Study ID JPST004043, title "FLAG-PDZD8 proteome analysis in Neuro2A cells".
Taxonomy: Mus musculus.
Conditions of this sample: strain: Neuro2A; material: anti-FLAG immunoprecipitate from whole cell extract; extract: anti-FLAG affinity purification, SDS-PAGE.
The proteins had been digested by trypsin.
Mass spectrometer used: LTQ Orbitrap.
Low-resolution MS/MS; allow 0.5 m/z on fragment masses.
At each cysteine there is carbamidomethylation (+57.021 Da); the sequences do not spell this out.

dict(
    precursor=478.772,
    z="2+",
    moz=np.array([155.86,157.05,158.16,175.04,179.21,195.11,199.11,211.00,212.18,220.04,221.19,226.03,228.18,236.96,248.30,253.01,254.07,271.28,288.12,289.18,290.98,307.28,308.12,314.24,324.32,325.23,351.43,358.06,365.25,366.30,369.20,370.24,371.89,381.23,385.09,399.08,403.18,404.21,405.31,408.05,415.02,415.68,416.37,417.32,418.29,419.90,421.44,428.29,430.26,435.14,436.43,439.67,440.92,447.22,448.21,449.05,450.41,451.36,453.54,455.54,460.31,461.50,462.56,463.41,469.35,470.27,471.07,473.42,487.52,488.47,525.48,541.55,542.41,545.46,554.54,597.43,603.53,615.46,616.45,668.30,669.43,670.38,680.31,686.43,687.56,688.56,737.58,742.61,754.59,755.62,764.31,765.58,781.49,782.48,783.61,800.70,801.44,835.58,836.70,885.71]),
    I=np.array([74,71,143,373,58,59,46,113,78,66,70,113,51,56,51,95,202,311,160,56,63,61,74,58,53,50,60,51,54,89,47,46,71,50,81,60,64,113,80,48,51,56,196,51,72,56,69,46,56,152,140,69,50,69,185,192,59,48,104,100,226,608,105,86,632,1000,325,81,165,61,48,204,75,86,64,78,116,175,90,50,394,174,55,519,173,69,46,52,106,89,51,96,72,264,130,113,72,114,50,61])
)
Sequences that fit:
#1 NRAQAQLR (very high)
Modifications: none
Monoisotopic mass: 955.5312 Da
Intensity explained: 28%
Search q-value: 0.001
Protein match: Suppressor of SWI4 1 homolog (Ppan, Q91YU8)
Order not fixed by the main ion series: N1-R2
Identified fragments: 175.04 is y1, 416.37 is y3, 487.52 is y4, 615.46 is y5, 686.43 is y6, 271.28 is b2, 669.43 is b6, 782.48 is b7, 158.16 is y1-NH3, 324.32 is b3-H2O, 765.58 is b7-NH3, 314.24 is a3, 417.32 is y3 isotope, 488.47 is y4 isotope, 616.45 is y5 isotope, 670.38 is b6 isotope, 687.56 is y6 isotope, 783.61 is b7 isotope